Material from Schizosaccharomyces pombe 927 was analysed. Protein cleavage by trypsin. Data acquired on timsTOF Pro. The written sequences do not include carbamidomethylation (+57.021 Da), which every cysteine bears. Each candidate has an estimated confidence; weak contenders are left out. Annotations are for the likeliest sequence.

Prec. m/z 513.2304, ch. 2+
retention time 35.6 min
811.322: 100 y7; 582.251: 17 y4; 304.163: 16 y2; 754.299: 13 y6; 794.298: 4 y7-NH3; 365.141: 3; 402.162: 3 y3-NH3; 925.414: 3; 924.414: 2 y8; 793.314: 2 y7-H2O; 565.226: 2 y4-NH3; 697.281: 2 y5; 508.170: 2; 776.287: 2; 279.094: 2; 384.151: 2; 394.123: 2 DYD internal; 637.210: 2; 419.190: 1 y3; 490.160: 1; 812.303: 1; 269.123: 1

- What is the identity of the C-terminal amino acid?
  R = arginine.

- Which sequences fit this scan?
  TLGGDYDER
Conf.: 99%